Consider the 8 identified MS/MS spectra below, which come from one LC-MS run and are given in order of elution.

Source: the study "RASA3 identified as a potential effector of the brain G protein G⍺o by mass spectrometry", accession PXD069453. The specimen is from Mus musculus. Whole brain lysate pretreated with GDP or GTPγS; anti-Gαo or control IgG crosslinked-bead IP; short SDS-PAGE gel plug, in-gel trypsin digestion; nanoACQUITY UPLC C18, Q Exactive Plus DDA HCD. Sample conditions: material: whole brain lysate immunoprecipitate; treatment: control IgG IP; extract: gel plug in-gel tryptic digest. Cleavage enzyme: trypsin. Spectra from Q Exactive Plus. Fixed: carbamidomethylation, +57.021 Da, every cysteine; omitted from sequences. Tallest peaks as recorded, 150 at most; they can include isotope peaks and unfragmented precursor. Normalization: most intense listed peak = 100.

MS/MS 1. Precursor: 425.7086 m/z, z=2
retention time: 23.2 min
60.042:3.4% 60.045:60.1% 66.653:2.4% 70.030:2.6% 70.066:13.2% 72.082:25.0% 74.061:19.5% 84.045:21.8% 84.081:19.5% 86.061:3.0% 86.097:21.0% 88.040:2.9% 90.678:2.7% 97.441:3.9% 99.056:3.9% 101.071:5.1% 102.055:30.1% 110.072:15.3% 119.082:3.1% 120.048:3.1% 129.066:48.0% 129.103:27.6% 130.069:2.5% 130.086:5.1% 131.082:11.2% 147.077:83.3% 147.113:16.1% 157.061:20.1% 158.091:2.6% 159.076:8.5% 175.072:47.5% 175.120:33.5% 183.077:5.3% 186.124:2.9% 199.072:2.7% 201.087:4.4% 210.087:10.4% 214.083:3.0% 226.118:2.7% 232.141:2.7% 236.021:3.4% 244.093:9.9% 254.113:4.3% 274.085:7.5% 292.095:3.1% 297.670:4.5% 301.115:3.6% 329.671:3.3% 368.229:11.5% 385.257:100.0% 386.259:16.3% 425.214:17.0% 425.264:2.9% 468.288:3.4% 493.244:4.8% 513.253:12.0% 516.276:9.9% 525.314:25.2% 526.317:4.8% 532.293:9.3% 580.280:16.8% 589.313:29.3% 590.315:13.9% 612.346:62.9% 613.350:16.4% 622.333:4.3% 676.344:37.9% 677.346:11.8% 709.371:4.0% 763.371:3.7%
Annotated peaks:
ion	m/z
y1	175.12
y3	385.26
y4	532.29
y5	589.31
y6	676.34
y7	763.37
b2	175.07
y1-NH3	158.09
y3-NH3	368.23
y5-CH4SO	525.31
y6-CH4SO	612.35
y6-H2O++	329.67
b2-H2O	157.06
b3-H2O	244.09
b4-H2O	301.12
a1	60.05
a2	147.08
internal SGM[Oxidation]-H2O	274.09
internal SGM[Oxidation]	292.10
Imm-P	70.07
Imm-L/I	86.10
y3 13C	386.26
y5-CH4SO 13C	526.32
y5 13C	590.32
y6-CH4SO 13C	613.35
y6 13C	677.35
Top candidate: SSSGM[Oxidation]PIR
Confidence: 99%
Modified residues: oxidation on M5 | Error: +1.4 ppm | Bond coverage: 6 of 7 | From protein: Beta-adducin (Add2, Q9QYB8) | Order taken from the database: P6-I7

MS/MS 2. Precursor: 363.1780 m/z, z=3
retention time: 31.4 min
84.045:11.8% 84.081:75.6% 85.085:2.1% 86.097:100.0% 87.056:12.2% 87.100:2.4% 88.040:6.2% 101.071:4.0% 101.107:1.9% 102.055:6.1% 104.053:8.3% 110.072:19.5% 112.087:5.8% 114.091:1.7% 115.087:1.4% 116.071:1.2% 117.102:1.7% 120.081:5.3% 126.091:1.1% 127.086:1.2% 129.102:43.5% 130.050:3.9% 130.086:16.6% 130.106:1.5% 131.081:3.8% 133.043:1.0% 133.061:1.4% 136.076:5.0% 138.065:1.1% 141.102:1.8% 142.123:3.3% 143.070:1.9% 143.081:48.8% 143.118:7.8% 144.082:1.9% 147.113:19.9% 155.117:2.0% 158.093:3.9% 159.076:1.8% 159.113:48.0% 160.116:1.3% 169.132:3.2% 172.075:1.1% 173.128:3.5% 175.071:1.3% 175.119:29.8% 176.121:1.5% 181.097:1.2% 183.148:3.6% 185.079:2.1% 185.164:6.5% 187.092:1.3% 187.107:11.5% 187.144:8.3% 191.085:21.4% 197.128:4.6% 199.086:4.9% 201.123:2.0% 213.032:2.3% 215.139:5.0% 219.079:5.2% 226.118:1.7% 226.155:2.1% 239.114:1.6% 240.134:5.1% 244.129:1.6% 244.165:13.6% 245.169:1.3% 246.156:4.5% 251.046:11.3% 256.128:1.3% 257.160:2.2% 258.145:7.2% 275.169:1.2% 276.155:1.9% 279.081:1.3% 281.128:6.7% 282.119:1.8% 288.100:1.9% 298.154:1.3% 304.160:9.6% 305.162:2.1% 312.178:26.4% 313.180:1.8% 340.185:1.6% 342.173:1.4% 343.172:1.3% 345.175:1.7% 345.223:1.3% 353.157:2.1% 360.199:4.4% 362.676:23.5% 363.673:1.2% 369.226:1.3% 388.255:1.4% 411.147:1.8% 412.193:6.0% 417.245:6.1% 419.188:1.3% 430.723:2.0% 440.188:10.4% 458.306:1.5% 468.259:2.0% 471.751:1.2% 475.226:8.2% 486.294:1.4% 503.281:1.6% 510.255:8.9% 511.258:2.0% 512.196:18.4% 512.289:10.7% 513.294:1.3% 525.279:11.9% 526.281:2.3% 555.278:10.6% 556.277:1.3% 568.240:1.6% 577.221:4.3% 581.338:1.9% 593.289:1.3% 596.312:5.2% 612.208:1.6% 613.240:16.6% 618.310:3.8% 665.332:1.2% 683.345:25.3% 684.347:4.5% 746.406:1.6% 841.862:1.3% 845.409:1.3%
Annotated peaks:
ion	m/z
y1	147.11
y2	244.17
y5	525.28
y6	596.31
y7	683.35
y7++	342.17
b2	219.08
y1-H2O	129.10
y1-NH3	130.09
y2-H2O	226.16
y7-H2O	665.33
b3-H2O	288.10
a2	191.09
Imm-K-NH3	84.08
Imm-K	101.11
Imm-M	104.05
Imm-H	110.07
Imm-K-NH3 13C	85.09
y1-H2O 13C	130.11
y2 13C	245.17
y5 13C	526.28
y7 13C	684.35
Top candidate: SMSVSASGHPK
Confidence: 99%
Modified residues: none | Error: -0.6 ppm | Bond coverage: 6 of 10 | From protein: MAP/microtubule affinity-regulating kinase 3 (Mark3, A0A1Y7VNZ6) | Order taken from the database: S1-M2, S3-V4, S7-H9

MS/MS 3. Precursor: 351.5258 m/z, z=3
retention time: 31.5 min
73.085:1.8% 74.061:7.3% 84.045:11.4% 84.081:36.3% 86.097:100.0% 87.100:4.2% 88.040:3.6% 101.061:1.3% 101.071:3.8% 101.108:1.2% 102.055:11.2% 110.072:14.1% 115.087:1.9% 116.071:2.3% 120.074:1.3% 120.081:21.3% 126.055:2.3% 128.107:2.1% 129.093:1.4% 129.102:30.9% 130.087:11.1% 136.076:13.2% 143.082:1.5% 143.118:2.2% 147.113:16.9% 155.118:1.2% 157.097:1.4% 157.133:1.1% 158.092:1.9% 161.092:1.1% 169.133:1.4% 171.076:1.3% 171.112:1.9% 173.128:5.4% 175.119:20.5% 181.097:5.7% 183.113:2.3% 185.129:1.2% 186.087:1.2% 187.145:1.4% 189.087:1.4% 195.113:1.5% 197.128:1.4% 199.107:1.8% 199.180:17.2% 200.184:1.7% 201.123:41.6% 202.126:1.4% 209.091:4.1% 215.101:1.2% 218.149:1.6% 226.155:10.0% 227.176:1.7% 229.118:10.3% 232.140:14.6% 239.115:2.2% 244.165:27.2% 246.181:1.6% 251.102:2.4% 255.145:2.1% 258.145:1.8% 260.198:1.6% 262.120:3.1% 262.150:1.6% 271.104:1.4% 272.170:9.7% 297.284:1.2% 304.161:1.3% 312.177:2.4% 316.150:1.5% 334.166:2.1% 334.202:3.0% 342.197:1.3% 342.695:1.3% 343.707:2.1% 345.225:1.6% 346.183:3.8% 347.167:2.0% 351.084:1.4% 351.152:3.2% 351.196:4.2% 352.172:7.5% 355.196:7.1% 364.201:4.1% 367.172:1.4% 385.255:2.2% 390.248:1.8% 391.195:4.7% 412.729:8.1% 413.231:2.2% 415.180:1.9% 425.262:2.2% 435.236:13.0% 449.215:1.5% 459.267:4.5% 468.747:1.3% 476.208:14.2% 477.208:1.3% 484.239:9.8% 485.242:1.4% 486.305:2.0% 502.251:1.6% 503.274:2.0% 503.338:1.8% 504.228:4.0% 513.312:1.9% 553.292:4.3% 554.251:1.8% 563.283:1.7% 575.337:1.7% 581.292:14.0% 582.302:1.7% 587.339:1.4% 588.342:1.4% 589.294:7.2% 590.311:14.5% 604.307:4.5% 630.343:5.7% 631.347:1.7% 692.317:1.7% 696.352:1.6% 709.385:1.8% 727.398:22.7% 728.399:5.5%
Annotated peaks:
ion	m/z
y1	147.11
y1++	74.06
y2	244.17
y4	502.25
y5	630.34
y6	727.40
y6++	364.20
y7++	412.73
b2	229.12
y1-H2O	129.10
y1-NH3	130.09
y2-H2O	226.16
y3-H2O	355.20
y4-H2O	484.24
y6-H2O	709.39
a2	201.12
internal PPKEE	581.29
Imm-E-H2O	84.05
Imm-K-NH3	84.08
Imm-K	101.11
Imm-E	102.06
a2 13C	202.13
y7++ 13C	413.23
y4-H2O 13C	485.24
y5 13C	631.35
y6 13C	728.40
Top candidate: VEPPKEEPK
Confidence: 99%
Modified residues: none | Error: +0.6 ppm | Bond coverage: 6 of 8 | From protein: Heat shock 70 kDa protein 4 (Hspa4, Q61316) | Order taken from the database: V1-E2

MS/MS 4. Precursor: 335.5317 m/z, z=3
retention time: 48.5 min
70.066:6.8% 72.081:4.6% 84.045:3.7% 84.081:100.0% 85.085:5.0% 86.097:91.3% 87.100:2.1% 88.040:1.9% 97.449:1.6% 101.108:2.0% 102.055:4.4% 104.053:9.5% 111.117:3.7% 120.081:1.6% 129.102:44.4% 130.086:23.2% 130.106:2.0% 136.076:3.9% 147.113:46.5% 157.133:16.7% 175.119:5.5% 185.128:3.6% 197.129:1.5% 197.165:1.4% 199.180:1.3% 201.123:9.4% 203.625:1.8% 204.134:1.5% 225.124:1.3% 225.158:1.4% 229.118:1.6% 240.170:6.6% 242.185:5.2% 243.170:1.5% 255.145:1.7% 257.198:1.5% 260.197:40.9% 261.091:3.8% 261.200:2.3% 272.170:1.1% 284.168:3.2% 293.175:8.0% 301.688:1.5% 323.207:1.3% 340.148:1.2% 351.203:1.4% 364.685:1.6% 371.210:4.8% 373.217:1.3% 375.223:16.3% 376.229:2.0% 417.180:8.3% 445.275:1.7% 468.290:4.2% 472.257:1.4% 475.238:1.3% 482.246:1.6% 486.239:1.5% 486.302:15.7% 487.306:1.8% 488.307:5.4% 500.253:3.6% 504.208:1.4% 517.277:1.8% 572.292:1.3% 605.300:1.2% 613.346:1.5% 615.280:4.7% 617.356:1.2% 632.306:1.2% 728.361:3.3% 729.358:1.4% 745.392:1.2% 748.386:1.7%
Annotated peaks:
ion	m/z
y1	147.11
y2	260.20
y3	375.22
y4	488.31
y5	617.36
y6	748.39
b2	257.20
b2++	129.10
b4	517.28
b6	745.39
y1-NH3	130.09
y2-H2O	242.19
y2-NH3	243.17
b2-NH3	240.17
b3-NH3	371.21
b4-NH3	500.25
b5-NH3	613.35
b6-NH3	728.36
b6-NH3++	364.69
a1	101.11
internal ID-CO	201.12
internal ID	229.12
internal ME	261.09
Imm-E-H2O	84.05
Imm-K-NH3	84.08
Imm-L/I	86.10
Imm-D	88.04
Imm-E	102.06
Imm-M	104.05
Imm-K-NH3 13C	85.09
Imm-L/I 13C	87.10
y2 13C	261.20
y3 13C	376.23
b6-NH3 13C	729.36
Top candidate: KKMEIDLK
Confidence: 99%
Modified residues: none | Error: -0.3 ppm | Bond coverage: 6 of 7 | From protein: Myosin-10 (Myh10, Q61879) | Order taken from the database: none

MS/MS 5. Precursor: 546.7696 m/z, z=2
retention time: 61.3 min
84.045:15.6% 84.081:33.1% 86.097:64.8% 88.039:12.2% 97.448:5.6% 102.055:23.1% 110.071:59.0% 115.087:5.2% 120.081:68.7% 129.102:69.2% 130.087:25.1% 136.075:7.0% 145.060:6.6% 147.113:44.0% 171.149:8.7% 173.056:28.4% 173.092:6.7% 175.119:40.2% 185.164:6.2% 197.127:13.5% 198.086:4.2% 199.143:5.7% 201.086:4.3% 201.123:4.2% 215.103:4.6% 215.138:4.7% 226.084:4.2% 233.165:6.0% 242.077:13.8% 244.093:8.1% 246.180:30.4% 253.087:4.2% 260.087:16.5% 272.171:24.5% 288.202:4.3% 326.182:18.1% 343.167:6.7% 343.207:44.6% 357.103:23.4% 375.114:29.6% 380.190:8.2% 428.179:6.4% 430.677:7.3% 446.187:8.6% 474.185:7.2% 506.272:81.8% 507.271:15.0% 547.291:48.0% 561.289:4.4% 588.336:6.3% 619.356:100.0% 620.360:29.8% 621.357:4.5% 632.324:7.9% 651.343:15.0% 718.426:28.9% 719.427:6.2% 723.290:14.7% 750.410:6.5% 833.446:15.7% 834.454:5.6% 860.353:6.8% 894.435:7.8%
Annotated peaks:
ion	m/z
y1	175.12
y3	343.21
y4	506.27
y5	619.36
y6	718.43
y7	833.45
b2	173.06
b3	260.09
b4	375.11
b5	474.19
y3-NH3	326.18
b3-H2O	242.08
b4-H2O	357.10
a1	88.04
a2	145.06
a5	446.19
internal DV	215.10
Imm-L/I	86.10
Imm-Y	136.08
y4 13C	507.27
y5 13C	620.36
y5 13C2	621.36
y6 13C	719.43
y7 13C	834.45
Top candidate: DGSDVIYPAR
Confidence: 99%
Modified residues: none | Error: -0.1 ppm | Bond coverage: 7 of 9 | From protein: DnaJ homolog subfamily B member 1 (Dnajb1, Q9QYJ3) | Order taken from the database: D1-G2, P8-A9

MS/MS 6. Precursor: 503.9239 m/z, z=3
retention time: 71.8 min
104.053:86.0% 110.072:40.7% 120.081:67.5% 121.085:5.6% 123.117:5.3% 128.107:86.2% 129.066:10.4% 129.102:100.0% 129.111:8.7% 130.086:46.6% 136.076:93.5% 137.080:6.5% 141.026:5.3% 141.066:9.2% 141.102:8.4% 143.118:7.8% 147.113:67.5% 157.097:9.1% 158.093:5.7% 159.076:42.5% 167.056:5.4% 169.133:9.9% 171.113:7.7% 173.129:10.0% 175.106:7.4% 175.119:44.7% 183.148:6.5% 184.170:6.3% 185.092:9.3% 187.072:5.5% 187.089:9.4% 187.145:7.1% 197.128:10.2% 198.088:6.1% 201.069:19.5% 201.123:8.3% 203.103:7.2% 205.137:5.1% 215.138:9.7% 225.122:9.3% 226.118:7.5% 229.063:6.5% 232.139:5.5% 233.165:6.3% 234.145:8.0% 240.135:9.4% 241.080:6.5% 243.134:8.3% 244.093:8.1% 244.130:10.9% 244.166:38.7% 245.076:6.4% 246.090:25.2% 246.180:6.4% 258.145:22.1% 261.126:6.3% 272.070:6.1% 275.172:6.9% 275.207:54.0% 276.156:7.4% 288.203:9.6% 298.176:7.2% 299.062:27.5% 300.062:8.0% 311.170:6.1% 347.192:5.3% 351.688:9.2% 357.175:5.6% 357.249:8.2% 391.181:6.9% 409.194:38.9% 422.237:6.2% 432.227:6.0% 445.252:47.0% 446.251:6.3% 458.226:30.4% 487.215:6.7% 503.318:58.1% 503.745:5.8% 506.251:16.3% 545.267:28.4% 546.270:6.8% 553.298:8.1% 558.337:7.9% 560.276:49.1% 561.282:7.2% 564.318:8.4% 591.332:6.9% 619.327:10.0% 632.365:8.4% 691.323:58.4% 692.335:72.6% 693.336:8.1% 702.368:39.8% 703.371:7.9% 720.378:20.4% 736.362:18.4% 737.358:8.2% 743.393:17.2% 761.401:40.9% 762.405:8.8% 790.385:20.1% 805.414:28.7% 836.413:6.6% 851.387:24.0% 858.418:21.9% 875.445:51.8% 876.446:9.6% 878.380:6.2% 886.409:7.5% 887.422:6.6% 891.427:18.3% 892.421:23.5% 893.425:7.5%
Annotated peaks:
ion	m/z
y1	175.12
y4	445.25
y5	560.28
y6	691.32
y7	790.39
y8	891.43
b3	409.19
b4	506.25
b5	619.33
b6	720.38
y1-NH3	158.09
b2-H2O	276.16
b3-H2O	391.18
b6-H2O	702.37
b6-H2O++	351.69
a5	591.33
Imm-M	104.05
Imm-H	110.07
y5 13C	561.28
b6-H2O 13C	703.37
Top candidate: RHDPLTVMDGVNR
Confidence: 99%
Modified residues: none | Error: -1.3 ppm | Bond coverage: 8 of 12 | Order taken from the database: R1-D3, G10-N12

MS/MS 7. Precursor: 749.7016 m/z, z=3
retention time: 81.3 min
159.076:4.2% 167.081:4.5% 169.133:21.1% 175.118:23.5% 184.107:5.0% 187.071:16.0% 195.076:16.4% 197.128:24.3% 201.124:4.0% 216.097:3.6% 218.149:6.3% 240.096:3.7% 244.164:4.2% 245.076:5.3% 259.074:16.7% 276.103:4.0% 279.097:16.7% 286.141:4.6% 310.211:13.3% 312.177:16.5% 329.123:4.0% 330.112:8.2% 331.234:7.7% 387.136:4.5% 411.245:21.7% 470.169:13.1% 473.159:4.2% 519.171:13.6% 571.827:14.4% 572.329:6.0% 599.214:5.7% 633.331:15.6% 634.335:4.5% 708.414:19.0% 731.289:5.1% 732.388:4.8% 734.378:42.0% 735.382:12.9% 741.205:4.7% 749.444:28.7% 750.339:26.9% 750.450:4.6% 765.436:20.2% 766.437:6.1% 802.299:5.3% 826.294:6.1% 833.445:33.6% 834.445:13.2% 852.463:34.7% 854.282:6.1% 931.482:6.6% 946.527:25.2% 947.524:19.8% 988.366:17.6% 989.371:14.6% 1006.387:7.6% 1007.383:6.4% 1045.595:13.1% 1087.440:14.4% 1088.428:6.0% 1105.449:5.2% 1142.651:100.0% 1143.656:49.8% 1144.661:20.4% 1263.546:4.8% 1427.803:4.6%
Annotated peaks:
ion	m/z
y5	633.33
y6	734.38
y7	833.45
y8	946.53
y9	1045.60
y10	1142.65
y10++	571.83
y13	1427.80
b2	276.10
b10	1006.39
b11	1105.45
b2-NH3	259.07
b3-H2O	329.12
b3-NH3	330.11
b4-NH3	387.14
b8-H2O	802.30
b10-H2O	988.37
b11-H2O	1087.44
b11-NH3	1088.43
internal GT	159.08
internal VP-CO	169.13
internal EG	187.07
internal VP	197.13
internal VT	201.12
internal GEV	286.14
internal PVL	310.21
y10++ 13C	572.33
y5 13C	634.34
y6 13C	735.38
y7 13C	834.45
y8 13C	947.52
b10-H2O 13C	989.37
b10 13C	1007.38
y10 13C	1143.66
y10 13C2	1144.66
Top candidate: QM[Oxidation]AGTEGEGEVPVLVTSENRK
Confidence: 90%
Modified residues: oxidation on M2 | Error: -0.8 ppm | Bond coverage: 9 of 20 | From protein: Ankyrin-2 (Ank2, Q8C8R3) | Order taken from the database: Q1-M2, A3-E8, G9-E10, S17-K21

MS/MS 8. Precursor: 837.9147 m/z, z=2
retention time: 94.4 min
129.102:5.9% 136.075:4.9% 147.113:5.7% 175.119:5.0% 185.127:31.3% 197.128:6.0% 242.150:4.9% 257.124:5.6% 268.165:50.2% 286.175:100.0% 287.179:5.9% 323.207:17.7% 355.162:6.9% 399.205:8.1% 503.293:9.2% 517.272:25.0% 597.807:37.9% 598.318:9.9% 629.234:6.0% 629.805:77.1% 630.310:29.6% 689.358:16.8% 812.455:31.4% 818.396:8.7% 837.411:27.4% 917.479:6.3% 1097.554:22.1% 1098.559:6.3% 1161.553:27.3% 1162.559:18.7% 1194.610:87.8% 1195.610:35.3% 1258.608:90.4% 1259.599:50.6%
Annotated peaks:
ion	m/z
y1	175.12
y5	503.29
y7	689.36
y8	818.40
y9	917.48
y11	1161.55
y12	1258.61
y12++	629.81
b2	185.13
b3	286.18
y11-CH4SO	1097.55
y12-CH4SO	1194.61
y12-CH4SO++	597.81
b3-H2O	268.17
b4-H2O	399.21
internal GLA	242.15
b3 13C	287.18
y12++ 13C	630.31
y11-CH4SO 13C	1098.56
y11 13C	1162.56
y12-CH4SO 13C	1195.61
Top candidate: LATMPPM[Oxidation]VEGEGLASR
Confidence: 99%
Modified residues: oxidation on M7 | Error: +1.9 ppm | Bond coverage: 9 of 15 | From protein: Ankyrin-2 (Ank2, Q8C8R3) | Order taken from the database: L1-A2, P6-M7, G10-E11, G12-S15